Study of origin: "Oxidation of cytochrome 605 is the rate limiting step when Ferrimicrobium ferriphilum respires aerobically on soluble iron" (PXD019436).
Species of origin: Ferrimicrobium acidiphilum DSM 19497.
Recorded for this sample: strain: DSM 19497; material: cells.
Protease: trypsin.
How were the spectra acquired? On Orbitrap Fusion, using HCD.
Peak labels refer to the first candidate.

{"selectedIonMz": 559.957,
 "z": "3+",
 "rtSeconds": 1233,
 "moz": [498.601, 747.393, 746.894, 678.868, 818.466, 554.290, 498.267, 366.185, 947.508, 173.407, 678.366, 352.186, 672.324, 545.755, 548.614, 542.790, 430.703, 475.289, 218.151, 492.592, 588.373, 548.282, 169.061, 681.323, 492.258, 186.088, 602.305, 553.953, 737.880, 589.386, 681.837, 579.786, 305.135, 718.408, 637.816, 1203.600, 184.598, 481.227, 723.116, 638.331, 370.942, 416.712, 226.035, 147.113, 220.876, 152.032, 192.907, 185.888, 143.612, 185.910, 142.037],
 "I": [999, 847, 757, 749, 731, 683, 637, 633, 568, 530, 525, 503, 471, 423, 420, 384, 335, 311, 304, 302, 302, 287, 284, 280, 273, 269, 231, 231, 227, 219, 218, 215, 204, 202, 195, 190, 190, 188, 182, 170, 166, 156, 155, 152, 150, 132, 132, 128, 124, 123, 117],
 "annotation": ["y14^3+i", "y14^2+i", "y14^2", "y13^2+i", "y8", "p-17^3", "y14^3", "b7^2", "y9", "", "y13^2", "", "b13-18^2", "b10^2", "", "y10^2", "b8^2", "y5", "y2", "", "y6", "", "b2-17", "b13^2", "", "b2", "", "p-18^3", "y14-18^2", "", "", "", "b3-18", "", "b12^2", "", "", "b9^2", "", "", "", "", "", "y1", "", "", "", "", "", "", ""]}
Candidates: {"GQHGTIHETEIASVAK": "99%"}
Modifications: none; Backbone bonds with an ion: 12 of 15; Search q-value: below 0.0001; Order not fixed by the main ion series: G1-Q2, G4-I6